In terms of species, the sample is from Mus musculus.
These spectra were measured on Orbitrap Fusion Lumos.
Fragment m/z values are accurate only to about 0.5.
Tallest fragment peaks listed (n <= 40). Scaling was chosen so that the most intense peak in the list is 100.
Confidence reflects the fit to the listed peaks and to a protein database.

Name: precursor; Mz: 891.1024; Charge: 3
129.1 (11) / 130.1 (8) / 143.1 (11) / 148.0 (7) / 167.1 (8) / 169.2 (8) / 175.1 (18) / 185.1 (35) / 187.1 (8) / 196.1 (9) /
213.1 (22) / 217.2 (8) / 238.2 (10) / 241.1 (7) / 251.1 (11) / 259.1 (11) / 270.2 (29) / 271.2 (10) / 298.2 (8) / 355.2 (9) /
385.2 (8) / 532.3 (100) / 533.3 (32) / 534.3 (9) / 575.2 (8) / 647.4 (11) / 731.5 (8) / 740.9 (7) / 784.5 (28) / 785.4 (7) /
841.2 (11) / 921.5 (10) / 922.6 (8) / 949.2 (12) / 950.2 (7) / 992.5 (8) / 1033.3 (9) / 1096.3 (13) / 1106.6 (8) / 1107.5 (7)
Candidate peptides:
1. VLGIGS(+79.97)PASELSSSSINAHHDPFLR	fairly confident, 90%
Mods: phosphorylation on S6
Error: +1.9 ppm
Bonds covered: 12 of 24
Protein: DmX-like protein 1 (Dmxl1, Q6PNC0)
Measured neutral mass: 2670.285 Da
Order not shown by the fragments: V1-L2, I4-S6, P7-A8, S9-E10, L11-S12, S13-I16, P22-L24
Fragment ions:
* 532.3 = y4
* 185.1 = a2
* 533.3 = y4 iso1
* 270.2 = b3
* 784.5 = y6 or y14++
* 213.1 = b2
* 175.1 = y1
* 1096.3 = y21-H3PO4++
* 949.2 = y17++
* 647.4 = y5
* 841.2 = y15++
* 921.5 = y7
* 1033.3 = y19++
* 196.1 = b2-NH3
* 355.2 = a4
* 992.5 = y8
* 1106.6 = y9
* 740.9 = y13++